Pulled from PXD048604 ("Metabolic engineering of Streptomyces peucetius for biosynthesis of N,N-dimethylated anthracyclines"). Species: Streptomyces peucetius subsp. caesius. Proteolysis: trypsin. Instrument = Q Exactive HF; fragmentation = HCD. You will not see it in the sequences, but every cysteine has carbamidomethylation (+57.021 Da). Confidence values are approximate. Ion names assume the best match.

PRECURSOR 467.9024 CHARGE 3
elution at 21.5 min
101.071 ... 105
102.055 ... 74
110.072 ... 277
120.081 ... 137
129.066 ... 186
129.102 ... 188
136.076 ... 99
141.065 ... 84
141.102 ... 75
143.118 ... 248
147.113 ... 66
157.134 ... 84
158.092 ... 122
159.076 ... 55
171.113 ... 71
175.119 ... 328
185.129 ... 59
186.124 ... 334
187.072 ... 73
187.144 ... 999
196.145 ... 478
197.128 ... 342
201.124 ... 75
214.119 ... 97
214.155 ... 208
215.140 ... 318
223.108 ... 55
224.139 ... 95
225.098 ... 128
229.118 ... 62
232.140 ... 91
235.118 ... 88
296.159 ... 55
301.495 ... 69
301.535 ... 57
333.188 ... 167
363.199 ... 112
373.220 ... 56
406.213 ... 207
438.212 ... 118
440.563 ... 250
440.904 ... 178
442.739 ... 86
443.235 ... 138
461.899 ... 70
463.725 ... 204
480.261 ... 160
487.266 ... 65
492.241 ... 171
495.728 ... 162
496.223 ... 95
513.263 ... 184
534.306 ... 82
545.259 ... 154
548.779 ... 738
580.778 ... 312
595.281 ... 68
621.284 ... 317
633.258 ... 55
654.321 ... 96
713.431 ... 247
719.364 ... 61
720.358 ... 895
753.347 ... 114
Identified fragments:
- 175.12: y1 +R
- 232.14: y2 +G
- 438.21: y7++
- 495.73: y8++ +D
- 545.26: y9++ +V
- 580.78: y10++ +A
- 158.09: y1-NH3
- 443.24: y4-CH4SO
- 406.21: y7-CH4SO++
- 463.73: y8-CH4SO++
- 513.26: y9-CH4SO++
- 548.78: y10-CH4SO++
- 224.14: b2-H2O
- 296.16: b3-NH3
- 333.19: b6-H2O++
- 101.07: a1
- 214.16: a2
- 461.90: prec-H2O+++
Potential peptides:
- QIAVDRPDM(ox)QGR (prob. 99%)
Formula: C56H96N20O20S; Precursor error: +1.7 ppm; Bond coverage: 6 of 11; Protein: ATP-dependent zinc metalloprotease FtsH (ftsH, A0ABY6I9C2); Location: 335-346; Organism: Streptomyces peucetius; Observed mass: 1400.685 Da
Probable co-eluting peptide: TLVEETSR [z=2] - b2 215.14, y3 363.20, y4 492.24, y5 621.28, y6 720.36